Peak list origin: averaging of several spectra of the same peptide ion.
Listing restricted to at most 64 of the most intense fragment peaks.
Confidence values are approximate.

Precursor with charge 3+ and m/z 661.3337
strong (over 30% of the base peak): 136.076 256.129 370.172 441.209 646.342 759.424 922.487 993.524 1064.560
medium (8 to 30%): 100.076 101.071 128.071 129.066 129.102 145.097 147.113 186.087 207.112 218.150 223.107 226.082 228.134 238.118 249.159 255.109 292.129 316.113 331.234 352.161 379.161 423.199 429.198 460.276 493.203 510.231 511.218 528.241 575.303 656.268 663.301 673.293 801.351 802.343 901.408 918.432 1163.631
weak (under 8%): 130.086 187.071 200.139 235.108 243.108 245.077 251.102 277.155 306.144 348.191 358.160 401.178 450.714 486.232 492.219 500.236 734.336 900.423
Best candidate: (+27.99)-VQNASYQVAAYLADEIAK (high)
PTMs: formylation on the N-terminus | Calculated monoisotopic mass: 1980.9793 Da | Explained intensity: 88% | Backbone bonds with an ion: 16 of 17
Fragment assignments: a1 at 100.076; imm(Q) at 101.071; b1 at 128.071; y1-H2O at 129.102; y1-NH3 at 130.086; imm(Y) at 136.076; y1 at 147.113; int(NA) at 186.087; int(AD) at 187.071; y2-H2O at 200.139; int(AY-CO) at 207.112; y2 at 218.150; int(SY-CO) at 223.107; a2 at 228.134; int(AY) at 235.108; b2-H2O at 238.118; int(QN) at 243.108; int(DE) at 245.077; int(YL-CO) at 249.159; int(SY) at 251.102; b2 at 256.129; int(YL) at 277.155; int(YQ) at 292.129; int(AAY) at 306.144; int(ADE) at 316.113; y3 at 331.234; int(AYL) at 348.191; b3-H2O at 352.161; int(DEI) at 358.160; b3 at 370.172; int(SYQ) at 379.161; int(QNAS) at 401.178; b4-H2O at 423.199; int(LADE) at 429.198; b4 at 441.209; y4 at 460.276; b5-H2O at 510.231; b5-NH3 at 511.218; b5 at 528.241; y5 at 575.303; y6 at 646.342; b6-H2O at 673.293; y7 at 759.424; b7-H2O at 801.351; b7-NH3 at 802.343; b8-H2O at 900.423; b8-NH3 at 901.408; b8 at 918.432; y8 at 922.487; y9 at 993.524; y10 at 1064.560; y11 at 1163.631

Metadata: The biological source of the sample is Escherichia coli. Precursors were fragmented using HCD.